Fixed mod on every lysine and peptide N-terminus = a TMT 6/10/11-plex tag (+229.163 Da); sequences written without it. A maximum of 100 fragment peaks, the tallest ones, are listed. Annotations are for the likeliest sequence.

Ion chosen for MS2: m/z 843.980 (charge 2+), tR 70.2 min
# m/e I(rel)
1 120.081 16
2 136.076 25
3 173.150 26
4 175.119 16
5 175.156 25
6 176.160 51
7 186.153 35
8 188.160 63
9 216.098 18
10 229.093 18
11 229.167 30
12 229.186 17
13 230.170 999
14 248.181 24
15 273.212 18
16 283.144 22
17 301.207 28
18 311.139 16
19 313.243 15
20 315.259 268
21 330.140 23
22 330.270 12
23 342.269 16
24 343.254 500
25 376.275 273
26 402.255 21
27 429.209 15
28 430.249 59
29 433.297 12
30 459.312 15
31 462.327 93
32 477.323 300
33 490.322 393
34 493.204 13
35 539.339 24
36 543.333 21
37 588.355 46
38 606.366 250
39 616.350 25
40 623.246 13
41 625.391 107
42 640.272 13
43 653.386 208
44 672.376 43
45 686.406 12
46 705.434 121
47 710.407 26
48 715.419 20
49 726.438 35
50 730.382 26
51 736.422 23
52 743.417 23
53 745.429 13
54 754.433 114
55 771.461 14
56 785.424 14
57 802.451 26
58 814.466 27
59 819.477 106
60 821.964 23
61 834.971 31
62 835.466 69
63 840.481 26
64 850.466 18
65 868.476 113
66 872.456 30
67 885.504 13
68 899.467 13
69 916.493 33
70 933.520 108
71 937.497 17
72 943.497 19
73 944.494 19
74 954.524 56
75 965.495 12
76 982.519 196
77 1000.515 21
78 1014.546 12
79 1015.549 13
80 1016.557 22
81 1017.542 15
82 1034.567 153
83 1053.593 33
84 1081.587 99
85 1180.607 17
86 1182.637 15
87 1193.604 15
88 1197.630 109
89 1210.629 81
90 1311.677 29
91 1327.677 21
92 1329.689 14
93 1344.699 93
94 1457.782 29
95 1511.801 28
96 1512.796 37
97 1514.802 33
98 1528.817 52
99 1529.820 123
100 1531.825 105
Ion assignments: 376.28 is y_1 | 477.32 is y_2 | 606.37 is y_3 | 705.43 is y_4 | 819.48 is y_5 | 933.52 is y_6 | 1034.57 is y_7 | 1197.63 is y_8 | 1344.70 is y_9 | 343.25 is b_1 | 490.32 is b_2 | 653.39 is b_3 | 754.43 is b_4 | 868.48 is b_5 | 982.52 is b_6 | 1081.59 is b_7 | 1210.63 is b_8 | 1311.68 is b_9 | 459.31 is y_2-H2O | 588.36 is y_3-H2O | 802.45 is y_5-NH3 | 916.49 is y_6-NH3 | 1016.56 is y_7-H2O | 1017.54 is y_7-NH3 | 1180.61 is y_8-NH3 | 1327.68 is y_9-NH3 | 736.42 is b_4-H2O | 850.47 is b_5-H2O | 965.50 is b_6-NH3 | 1193.60 is b_8-NH3 | 315.26 is a_1 | 462.33 is a_2 | 625.39 is a_3 | 726.44 is a_4 | 840.48 is a_5 | 954.52 is a_6 | 1053.59 is a_7 | 1182.64 is a_8 | 834.97 is precursor-H2O²⁺ | 835.47 is precursor-NH3²⁺ | 216.10 is int. TN | 229.09 is int. NN | 283.14 is int. FY-CO | 311.14 is int. FY | 330.14 is int. TNN | 429.21 is int. TNNV | 493.20 is int. YTNN | 120.08 is immonium F | 136.08 is immonium Y | 230.17 is tag ion
Peptide matches:
1. LFYTNNVETK (0.99)
Mods: only the fixed ones
Monoisotopic mass: 1685.9394 Da
Matched intensity: 80%
Bond coverage: 9 of 9
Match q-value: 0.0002
Neutral mass: 1685.945 Da
Residues the ladder does not order: none
Probably co-isolated: AELEAEAGFYK, charge 2, m/z 843.46; its peaks: 430.25 is b_2 | 539.34 is y_2 | 543.33 is b_3 | 672.38 is b_4 | 686.41 is y_3 | 743.42 is b_5 | 814.47 is y_5 | 872.46 is b_6 | 943.50 is b_7 | 1000.52 is b_8 | 1014.55 is y_7

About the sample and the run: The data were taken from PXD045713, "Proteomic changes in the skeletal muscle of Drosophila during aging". Material from Drosophila melanogaster was analysed. Conditions of this sample: run type: fraction series; strain: w1118; material: thorax (skeletal muscle), male; mixed conditions: age 1 week and 8 weeks; fraction: 8. The sample was digested using trypsin. The instrument in this experiment was Orbitrap Fusion; ions were fragmented by HCD.